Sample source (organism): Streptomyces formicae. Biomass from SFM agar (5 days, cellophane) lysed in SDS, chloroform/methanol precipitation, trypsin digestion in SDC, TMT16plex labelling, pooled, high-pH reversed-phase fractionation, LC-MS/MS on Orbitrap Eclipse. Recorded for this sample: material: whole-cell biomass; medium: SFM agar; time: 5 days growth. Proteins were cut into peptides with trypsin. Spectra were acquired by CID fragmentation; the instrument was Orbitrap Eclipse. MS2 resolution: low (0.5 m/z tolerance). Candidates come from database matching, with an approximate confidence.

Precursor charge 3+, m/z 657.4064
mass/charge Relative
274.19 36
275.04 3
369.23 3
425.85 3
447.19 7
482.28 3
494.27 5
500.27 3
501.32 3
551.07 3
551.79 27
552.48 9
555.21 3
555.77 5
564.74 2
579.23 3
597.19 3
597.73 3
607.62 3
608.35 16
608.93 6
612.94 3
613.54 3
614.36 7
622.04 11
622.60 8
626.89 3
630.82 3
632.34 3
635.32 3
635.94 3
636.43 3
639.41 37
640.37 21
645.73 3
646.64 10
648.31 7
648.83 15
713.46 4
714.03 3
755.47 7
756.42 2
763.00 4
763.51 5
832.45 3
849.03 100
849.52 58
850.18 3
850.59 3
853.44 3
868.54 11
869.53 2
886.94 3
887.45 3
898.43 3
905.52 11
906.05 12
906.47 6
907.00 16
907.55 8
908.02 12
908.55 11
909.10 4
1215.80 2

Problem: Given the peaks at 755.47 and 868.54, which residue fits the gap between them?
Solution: Observed difference: 113.07. Matching residue: leucine or isoleucine (L/I). Residue mass: 113.08.

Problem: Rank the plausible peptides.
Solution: (tmtpro)-K(tmtpro)LHDLPIVGDVR
Est. probability: 99%

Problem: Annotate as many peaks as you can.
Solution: y2 = 274.19, y7 = 755.47, y8 = 868.54, b5 = 1215.80, b7^2+ = 713.46, b8^2+ = 763.00, b10^2+ = 849.03, b4^2+ or y10-18^2+ = 551.79, b5^2+ or y11-18^2+ = 608.35, y7 iso1 = 756.42, y8 iso1 = 869.53

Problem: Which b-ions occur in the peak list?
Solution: b5, b7, b8 and b10.

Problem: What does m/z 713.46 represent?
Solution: That's b7^2+ at m/z 713.46, in other words the first 7 residues (KLHDLPI), charge 2+.

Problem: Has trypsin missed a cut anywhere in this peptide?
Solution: The missed-cleavage count is 1, with no cut after K1.